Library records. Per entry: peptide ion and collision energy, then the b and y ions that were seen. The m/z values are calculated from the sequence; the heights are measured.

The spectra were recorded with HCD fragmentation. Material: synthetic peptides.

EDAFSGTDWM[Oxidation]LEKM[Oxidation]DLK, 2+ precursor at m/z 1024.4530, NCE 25
147.113	18	y1
260.197	100	y2
316.114	34	b3
375.224	14	y3
463.182	16	b4
522.259	23	y4
650.354	37	y5
749.849	18	y12 2+
779.397	19	y6
793.365	43	y13 2+
823.310	30	b8
866.900	14	y14 2+
894.858	11	b15 2+
902.418	92	y15 2+
959.932	9	y16 2+
1039.516	16	y8
1156.425	12	b10
1225.596	44	y9
1340.622	16	y10
1398.552	14	b12
1498.692	24	y12
1585.724	28	y13
1788.709	34	b15

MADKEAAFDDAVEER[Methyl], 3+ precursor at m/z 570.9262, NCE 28
189.135	14	y1
203.085	15	b2
273.648	8	y4 2+
309.166	2	y5 2+
318.112	3	b3
318.177	32	y2
359.165	4	b7 2+
432.700	5	b8 2+
446.207	3	b4
447.220	100	y3
490.213	10	b9 2+
497.727	3	y8 2+
546.288	96	y4
547.727	30	b10 2+
575.249	7	b5
583.245	4	b11 2+
617.325	47	y5
646.286	15	b6
697.333	5	y12 2+
717.324	56	b7
732.352	53	y6
754.847	12	y13 2+
790.365	21	y14 2+
847.379	52	y7
864.392	12	b8
979.419	7	b9
994.448	15	y8
1065.485	7	y9
1094.446	13	b10
1136.522	6	y10
1165.483	13	b11
1265.564	4	y11

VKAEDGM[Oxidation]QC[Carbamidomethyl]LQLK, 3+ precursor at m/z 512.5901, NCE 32
147.113	72	y1
228.171	33	b2
251.173	1	y4 2+
260.197	83	y2
299.208	8	b3
300.653	8	b6 2+
331.189	7	y5 2+
374.171	14	b7 2+
388.255	44	y3
395.218	5	y6 2+
428.250	15	b4
438.200	11	b8 2+
468.736	6	y7 2+
501.340	90	y4
518.215	7	b9 2+
543.277	18	b5
574.757	2	b10 2+
600.299	59	b6
619.281	3	y10 2+
654.800	1	y11 2+
661.370	100	y5
718.847	11	y12 2+
747.334	19	b7
789.429	52	y6
875.393	9	b8
993.486	4	y8
1035.423	4	b9
1108.513	4	y9
1148.507	3	b10
1276.566	1	b11

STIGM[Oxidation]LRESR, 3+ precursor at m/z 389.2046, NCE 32
175.119	14	y1
189.087	30	b2
262.151	59	y2
330.693	11	y5 2+
391.194	8	y3
404.211	3	y6 2+
432.721	100	y7 2+
489.263	68	y8 2+
539.787	8	y9 2+

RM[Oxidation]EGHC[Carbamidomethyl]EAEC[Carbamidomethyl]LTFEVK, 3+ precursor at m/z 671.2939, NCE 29
147.113	84	y1
246.181	56	y2
314.137	30	b5 2+
375.224	9	y3
394.152	40	b6 2+
433.186	12	b3
458.674	100	b7 2+
490.208	9	b4
494.192	55	b8 2+
522.292	22	y4
558.714	65	b9 2+
623.340	36	y5
627.267	60	b5
638.729	61	b10 2+
693.307	12	y11 2+
695.271	27	b11 2+
736.424	21	y6
745.795	39	b12 2+
787.297	18	b6
819.329	16	b13 2+
883.850	58	b14 2+
896.455	42	y7
916.340	8	b7
933.384	10	b15 2+
987.377	7	b8
1025.497	41	y8
1096.534	56	y9
1116.420	11	b9
1225.577	32	y10
1385.608	12	y11

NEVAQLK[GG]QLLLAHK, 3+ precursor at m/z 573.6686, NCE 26
147.113	2	y1
244.093	43	b2
284.172	5	y2
343.161	20	b3
347.734	1	y6 2+
355.209	6	y3
411.763	2	y7 2+
414.198	3	b4
449.243	1	b7 2+
468.293	9	y4
513.272	1	b8 2+
532.832	6	y8 2+
569.814	1	b9 2+
581.377	12	y5
589.374	9	y9 2+
653.404	10	y10 2+
655.341	3	b6
688.922	76	y11 2+
694.461	7	y6
738.456	100	y12 2+
786.946	1	b13 2+
802.978	9	y13 2+
822.520	7	y7
1064.657	2	y8
1177.742	2	y9

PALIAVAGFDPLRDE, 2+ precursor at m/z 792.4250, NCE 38
169.097	74	b2
282.181	71	b3
395.265	11	b4
419.188	3	y3
466.302	14	b5
565.371	2	b6
629.325	100	y5
744.352	2	y6
891.421	1	y7
948.442	10	y8
1019.479	14	y9
1118.548	10	y10
1189.585	15	y11
1302.669	6	y12
1415.753	3	y13
1486.790	1	y14

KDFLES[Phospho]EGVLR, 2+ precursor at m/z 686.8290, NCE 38
175.119	100	y1
244.129	62	b2
288.203	28	y2
391.198	35	b3
444.293	80	y4
504.282	17	b4
573.336	30	y5
633.324	7	b5
740.334	7	y6

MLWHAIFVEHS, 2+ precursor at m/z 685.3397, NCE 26
243.109	40	y2
245.132	20	b2
372.151	13	y3
431.211	13	b3
470.238	47	y8 2+
471.220	13	y4
563.277	100	y9 2+
568.270	20	b4
618.288	20	y5
619.819	20	y10 2+
632.818	53	b10 2+
639.307	33	b5
731.372	27	y6
752.391	27	b6
802.409	53	y7
899.460	13	b7
939.468	40	y8
998.528	20	b8
1125.548	20	y9
1127.571	40	b9

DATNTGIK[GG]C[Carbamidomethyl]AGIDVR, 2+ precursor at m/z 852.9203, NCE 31
175.119	14	y1
187.071	14	b2
274.187	100	y2
288.119	11	b3
389.214	22	y3
402.162	4	b4
502.298	5	y4
503.210	12	b5
516.766	8	y8 2+
559.320	30	y5
560.231	9	b6
601.819	7	y10 2+
630.357	27	y6
652.343	19	y11 2+
673.315	5	b7
709.364	10	y12 2+
759.888	10	y13 2+
790.388	66	y7
795.407	3	y14 2+
915.453	4	b8
1032.526	75	y8
1075.484	1	b9
1145.609	19	y9
1202.631	61	y10
1303.679	22	y11
1316.626	1	b12
1417.722	8	y12
1431.653	2	b13
1518.769	2	y13

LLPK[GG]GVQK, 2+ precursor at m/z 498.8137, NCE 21
147.113	1	y1
227.175	17	b2
385.730	100	y6 2+
431.261	2	y4
442.272	4	y7 2+
770.452	46	y6